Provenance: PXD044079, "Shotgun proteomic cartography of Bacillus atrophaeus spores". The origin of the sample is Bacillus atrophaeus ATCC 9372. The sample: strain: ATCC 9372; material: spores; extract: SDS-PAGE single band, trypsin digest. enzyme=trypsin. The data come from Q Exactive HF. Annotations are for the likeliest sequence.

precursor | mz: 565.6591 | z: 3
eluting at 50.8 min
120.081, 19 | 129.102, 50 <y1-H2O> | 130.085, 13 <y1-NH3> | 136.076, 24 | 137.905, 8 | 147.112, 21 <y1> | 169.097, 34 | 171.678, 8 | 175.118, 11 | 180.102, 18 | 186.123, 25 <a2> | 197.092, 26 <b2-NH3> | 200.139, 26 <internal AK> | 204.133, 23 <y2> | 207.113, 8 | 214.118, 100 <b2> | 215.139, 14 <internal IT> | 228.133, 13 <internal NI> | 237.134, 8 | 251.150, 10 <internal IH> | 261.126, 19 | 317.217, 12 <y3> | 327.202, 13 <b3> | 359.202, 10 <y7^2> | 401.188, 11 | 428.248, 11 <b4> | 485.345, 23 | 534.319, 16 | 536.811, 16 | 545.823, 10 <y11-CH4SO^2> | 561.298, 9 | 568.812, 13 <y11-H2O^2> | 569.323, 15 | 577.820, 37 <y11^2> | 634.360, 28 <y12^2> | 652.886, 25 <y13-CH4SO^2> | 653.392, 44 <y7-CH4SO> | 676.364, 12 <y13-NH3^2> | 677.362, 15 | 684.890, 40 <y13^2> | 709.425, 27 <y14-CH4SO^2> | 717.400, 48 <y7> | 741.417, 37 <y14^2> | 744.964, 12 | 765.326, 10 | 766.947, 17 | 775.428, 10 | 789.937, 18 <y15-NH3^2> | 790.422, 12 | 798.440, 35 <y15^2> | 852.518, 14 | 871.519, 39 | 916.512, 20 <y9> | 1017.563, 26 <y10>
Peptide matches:
1. VNITIHTAKPGM[Oxidation]VIGK (secure, 99%)
Monoisotopic mass: 1693.9549 Da
Share of listed intensity explained: 68%
Bonds covered: 11 of 15
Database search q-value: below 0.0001
From protein: Small ribosomal subunit protein uS3 (rpsC, A0ABM5M3U0)
Residues: 63-78